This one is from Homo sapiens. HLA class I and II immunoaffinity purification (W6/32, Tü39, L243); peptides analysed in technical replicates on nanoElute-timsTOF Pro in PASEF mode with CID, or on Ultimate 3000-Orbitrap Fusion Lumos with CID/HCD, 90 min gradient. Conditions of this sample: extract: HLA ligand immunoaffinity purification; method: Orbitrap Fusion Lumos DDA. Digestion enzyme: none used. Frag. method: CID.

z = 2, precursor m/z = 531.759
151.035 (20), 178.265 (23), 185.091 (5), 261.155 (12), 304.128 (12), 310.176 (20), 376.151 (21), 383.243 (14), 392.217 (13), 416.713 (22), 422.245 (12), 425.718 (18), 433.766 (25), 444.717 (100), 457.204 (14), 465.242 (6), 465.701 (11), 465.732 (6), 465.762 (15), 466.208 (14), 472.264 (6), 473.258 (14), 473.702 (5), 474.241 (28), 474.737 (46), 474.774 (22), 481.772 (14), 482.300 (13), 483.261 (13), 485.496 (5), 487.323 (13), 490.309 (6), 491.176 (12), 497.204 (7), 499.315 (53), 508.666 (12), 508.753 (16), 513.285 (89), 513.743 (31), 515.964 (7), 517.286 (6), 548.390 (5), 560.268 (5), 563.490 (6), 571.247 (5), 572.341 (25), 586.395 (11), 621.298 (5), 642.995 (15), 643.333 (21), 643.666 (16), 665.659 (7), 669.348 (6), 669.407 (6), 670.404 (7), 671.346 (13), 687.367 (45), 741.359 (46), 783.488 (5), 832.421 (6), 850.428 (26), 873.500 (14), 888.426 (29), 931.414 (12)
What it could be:
  DPYDKPNTI	confident, 99%
Elemental formula: C47H71N11O17; Explained intensity: 23%; Bond coverage: 5 of 8; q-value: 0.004; Residues whose order the peaks leave open: K5-T8
Peak identities:
151.035 20 ?
178.265 23 ?
185.091 5 a2
261.155 12 ?
304.128 12 ?
310.176 20 ?
376.151 21 b3
383.243 14 ?
392.217 13 ?
416.713 22 y7-H2O^2
422.245 12 ?
425.718 18 y7^2
433.766 25 ?
444.717 100 ?
457.204 14 b8-H2O^2
465.242 6 y8-H2O^2
465.701 11 ?
465.732 6 y8-NH3^2
465.762 15 ?
466.208 14 b8^2
472.264 6 ?
473.258 14 ?
473.702 5 ?
474.241 28 y8^2
474.737 46 ?
474.774 22 ?
481.772 14 ?
482.300 13 ?
483.261 13 ?
485.496 5 ?
487.323 13 ?
490.309 6 ?
491.176 12 b4
497.204 7 ?
499.315 53 ?
508.666 12 ?
508.753 16 ?
513.285 89 ?
513.743 31 ?
515.964 7 ?
517.286 6 ?
548.390 5 ?
560.268 5 ?
563.490 6 ?
571.247 5 ?
572.341 25 y5
586.395 11 ?
621.298 5 ?
642.995 15 ?
643.333 21 ?
643.666 16 ?
665.659 7 ?
669.348 6 ?
669.407 6 ?
670.404 7 ?
671.346 13 ?
687.367 45 y6
741.359 46 ?
783.488 5 ?
832.421 6 y7-H2O
850.428 26 y7
873.500 14 ?
888.426 29 ?
931.414 12 b8